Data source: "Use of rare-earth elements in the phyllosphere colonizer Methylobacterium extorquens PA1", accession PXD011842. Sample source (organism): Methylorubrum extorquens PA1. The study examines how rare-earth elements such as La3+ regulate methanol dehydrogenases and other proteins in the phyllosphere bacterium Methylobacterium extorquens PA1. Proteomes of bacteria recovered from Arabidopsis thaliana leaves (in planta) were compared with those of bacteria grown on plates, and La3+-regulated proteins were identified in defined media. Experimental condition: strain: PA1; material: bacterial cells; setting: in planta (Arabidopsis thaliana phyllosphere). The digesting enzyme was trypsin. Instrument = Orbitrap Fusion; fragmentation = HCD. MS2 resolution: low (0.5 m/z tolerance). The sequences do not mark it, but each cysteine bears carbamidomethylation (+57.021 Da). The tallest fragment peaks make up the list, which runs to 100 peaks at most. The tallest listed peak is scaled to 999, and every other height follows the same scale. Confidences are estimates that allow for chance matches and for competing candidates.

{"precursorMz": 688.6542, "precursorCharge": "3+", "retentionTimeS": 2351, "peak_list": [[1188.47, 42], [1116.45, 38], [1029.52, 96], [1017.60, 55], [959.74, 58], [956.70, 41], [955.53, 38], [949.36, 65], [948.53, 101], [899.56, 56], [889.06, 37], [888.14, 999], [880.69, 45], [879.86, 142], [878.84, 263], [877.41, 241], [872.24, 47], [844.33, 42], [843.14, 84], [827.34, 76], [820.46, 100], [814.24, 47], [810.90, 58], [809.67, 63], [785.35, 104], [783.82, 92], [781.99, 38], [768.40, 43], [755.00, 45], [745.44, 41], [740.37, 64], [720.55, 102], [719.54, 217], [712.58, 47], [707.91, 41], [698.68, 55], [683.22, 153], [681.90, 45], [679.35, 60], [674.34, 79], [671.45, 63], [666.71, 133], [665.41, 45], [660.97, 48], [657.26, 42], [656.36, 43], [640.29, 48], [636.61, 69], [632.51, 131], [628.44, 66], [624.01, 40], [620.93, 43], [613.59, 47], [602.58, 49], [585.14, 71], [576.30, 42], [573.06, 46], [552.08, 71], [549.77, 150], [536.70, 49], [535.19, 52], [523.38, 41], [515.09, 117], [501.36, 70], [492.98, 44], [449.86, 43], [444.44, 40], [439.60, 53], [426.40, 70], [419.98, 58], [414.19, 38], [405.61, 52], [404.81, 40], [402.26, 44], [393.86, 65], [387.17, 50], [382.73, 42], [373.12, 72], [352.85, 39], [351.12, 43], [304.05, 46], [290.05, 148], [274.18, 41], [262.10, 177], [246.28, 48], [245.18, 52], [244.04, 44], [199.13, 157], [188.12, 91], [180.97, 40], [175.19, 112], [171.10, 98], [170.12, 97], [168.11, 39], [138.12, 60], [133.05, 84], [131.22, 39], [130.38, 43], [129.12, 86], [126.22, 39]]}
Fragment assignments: 175.19 [y1+], 274.18 [y2+], 501.36 [y4+], 632.51 [y5+], 719.54 [y6+], 820.46 [y7+], 877.41 [y8+], 948.53 [y9+], 888.14 [y16++], 290.05 [b2+], 387.17 [b3+], 656.36 [b5+], 785.35 [b6+], 1029.52 [b8+], 1116.45 [b9+], 549.77 [b9-H2O++], 133.05 [a1+], 262.10 [a2+], 720.55 [y6+ isotope], 949.36 [y9+ isotope]
Peptide call: CEPLREDESAGTSMQVVR (0.50); or CEPIREDESAGTSMQVVR (0.50)
The I/L forms fit the peaks equally well.
Observed mass: 2062.941 Da